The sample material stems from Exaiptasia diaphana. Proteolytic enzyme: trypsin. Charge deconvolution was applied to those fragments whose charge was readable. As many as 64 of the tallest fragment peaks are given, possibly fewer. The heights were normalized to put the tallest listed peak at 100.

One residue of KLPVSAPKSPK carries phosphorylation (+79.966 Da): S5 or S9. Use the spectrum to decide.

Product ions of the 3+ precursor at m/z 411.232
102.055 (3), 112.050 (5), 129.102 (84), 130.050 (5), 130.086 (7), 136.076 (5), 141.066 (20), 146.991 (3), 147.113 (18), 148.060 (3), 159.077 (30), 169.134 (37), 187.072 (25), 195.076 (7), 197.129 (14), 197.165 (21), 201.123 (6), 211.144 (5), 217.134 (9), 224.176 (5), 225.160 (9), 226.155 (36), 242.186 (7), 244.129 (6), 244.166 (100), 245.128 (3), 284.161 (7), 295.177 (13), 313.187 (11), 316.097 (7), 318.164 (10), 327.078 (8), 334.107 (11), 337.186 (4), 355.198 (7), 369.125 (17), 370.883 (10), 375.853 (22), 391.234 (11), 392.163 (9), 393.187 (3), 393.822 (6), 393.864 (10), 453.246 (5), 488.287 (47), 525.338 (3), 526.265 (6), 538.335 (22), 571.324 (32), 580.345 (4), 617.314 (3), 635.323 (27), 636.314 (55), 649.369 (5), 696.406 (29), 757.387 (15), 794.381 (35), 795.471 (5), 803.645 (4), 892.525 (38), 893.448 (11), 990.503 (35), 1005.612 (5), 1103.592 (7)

So it is S9: KLPVSAPKS[+79.9663]PK. Putting the modification on S9 matches b5 at 525.338 and y5 at 636.314; putting it on S5 does not.

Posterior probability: 99%
Assignments: 244.166: y2 | 129.102: y1-H2O | 636.314: y5 | 892.525: y9-H3PO4 | 226.155: y2-H2O | 794.381: y7 | 990.503: y9 | 696.406: y7-H3PO4 | 538.335: y5-H3PO4 | 147.113: y1 | 893.448: y8 | 313.187: y3-H3PO4 | 225.160: b2-NH3 | 130.086: y1-NH3 | 284.161: internal PVS | 242.186: b2 | 1103.592: y10 | 355.198: internal PVSA | 211.144: b4-NH3++ | 795.471: y8-H3PO4 | 224.176: b2-H2O | 1005.612: y10-H3PO4 | 580.345: internal PVSAPK | 525.338: b5